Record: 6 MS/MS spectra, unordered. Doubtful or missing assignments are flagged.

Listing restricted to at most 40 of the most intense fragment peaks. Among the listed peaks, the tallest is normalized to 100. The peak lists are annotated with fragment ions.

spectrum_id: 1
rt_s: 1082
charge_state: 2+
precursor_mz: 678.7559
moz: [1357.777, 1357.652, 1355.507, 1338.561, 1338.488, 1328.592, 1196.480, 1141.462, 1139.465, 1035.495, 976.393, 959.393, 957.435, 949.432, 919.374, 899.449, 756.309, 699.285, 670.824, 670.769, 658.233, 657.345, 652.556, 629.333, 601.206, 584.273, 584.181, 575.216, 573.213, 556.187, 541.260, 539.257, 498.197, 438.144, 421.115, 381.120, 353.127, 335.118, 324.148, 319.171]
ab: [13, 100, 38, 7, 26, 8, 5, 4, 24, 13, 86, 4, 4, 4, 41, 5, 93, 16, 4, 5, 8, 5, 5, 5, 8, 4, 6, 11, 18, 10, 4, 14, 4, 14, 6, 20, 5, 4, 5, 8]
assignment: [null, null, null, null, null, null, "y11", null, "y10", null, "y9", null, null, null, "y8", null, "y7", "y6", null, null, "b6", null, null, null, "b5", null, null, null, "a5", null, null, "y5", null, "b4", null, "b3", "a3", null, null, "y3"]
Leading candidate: C(cam)GYGYGC(cam)GYGSR
Estimated probability: 99%
PTMs: carbamidomethylation on C1 and carbamidomethylation on C7 | Chemical formula: C56H77N17O19S2 | Intensity explained: 54% | Cleavages seen: 8 of 11 | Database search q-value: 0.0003

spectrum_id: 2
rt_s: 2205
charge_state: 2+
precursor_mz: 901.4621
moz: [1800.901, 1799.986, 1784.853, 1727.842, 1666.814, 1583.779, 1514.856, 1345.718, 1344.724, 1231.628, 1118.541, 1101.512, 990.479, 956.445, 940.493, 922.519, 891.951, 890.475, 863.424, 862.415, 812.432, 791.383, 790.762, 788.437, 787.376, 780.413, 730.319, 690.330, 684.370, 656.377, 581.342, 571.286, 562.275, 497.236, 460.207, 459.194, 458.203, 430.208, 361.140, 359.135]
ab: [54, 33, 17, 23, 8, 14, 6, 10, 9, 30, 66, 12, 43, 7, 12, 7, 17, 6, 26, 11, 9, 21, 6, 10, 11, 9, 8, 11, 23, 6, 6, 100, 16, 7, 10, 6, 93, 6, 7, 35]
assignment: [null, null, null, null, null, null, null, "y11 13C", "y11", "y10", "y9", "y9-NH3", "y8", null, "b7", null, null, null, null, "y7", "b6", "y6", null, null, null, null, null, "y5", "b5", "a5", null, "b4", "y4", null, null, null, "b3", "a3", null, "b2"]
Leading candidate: (cam)-WDVLIQQATQC(cam)LNR
Estimated probability: 75%

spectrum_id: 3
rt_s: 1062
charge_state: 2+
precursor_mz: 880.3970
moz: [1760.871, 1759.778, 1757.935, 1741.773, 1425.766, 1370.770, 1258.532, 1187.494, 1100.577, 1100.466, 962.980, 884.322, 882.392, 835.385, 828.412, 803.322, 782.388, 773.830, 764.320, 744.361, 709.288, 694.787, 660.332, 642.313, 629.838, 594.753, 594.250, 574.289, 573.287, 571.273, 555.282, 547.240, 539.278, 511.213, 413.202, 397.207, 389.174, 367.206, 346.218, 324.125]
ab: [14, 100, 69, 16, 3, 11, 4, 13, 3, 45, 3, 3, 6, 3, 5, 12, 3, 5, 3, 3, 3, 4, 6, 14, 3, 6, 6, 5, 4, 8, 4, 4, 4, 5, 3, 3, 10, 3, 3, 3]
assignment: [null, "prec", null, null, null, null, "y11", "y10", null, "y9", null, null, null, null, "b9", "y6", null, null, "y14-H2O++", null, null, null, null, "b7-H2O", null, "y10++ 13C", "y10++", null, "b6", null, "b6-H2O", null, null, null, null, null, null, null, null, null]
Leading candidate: ITSAEASPAEC(cam)C(cam)QHAK
Estimated probability: 90%
PTMs: carbamidomethylation on C11 and carbamidomethylation on C12 | Chemical formula: C70H114N22O27S2 | Intensity explained: 51% | Cleavages seen: 5 of 15 | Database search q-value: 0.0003

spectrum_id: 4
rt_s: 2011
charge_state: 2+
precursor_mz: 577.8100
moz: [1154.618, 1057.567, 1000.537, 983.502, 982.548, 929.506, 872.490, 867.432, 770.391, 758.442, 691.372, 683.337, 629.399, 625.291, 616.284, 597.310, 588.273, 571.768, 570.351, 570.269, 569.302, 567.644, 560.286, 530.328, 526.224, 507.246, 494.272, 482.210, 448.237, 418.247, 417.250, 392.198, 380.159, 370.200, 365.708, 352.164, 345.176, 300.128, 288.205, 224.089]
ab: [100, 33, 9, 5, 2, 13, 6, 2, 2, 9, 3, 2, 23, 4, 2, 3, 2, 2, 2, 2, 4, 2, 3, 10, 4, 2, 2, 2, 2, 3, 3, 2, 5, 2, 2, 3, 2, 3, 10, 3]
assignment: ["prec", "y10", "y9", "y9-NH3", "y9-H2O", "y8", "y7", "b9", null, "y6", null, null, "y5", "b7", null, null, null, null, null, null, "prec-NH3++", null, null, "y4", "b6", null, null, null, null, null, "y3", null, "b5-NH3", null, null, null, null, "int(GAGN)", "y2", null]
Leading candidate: PGAGNEVLELR
Estimated probability: 99%
PTMs: none | Chemical formula: C49H83N15O17 | Intensity explained: 84% | Cleavages seen: 9 of 10 | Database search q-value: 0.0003

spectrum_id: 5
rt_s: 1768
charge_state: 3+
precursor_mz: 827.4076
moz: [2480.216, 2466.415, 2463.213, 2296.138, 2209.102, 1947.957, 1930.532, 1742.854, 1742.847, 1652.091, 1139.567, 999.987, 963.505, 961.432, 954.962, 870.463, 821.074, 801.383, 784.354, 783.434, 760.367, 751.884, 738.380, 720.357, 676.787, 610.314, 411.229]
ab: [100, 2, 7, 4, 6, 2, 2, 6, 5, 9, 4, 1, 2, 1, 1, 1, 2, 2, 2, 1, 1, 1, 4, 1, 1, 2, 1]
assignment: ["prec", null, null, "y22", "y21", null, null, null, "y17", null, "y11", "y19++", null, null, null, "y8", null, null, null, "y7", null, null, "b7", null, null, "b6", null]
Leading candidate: PSSPLQQPASPNHPGDSPLPTEAR
Estimated probability: 90%
PTMs: none | Chemical formula: C106H166N32O37 | Intensity explained: 75% | Cleavages seen: 8 of 23 | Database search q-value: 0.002

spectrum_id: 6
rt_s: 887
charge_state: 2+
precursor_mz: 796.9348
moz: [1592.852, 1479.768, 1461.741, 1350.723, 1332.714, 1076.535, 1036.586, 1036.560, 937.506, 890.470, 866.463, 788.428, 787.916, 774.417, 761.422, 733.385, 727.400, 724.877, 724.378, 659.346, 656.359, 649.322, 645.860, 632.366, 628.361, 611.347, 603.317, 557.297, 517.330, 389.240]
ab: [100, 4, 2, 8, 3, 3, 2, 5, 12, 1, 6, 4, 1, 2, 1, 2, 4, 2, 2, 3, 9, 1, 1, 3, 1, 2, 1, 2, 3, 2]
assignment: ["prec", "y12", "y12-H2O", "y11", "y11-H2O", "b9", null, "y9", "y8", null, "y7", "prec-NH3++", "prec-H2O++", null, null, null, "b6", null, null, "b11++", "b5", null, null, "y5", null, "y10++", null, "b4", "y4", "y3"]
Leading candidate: LEEK(cam)VAAYDKLEK
Estimated probability: 70%

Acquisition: Sample source (organism): Mus musculus. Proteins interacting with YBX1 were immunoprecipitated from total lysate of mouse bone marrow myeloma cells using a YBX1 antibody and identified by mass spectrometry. The sample: material: bone marrow myeloma cells; treatment: immunoprecipitation with anti-YBX1 antibody; extract: YBX1 immunoprecipitate, in-gel trypsin digest. The sample was digested using trypsin. The mass spectrometer used was Q Exactive HF, with CID as the fragmentation method.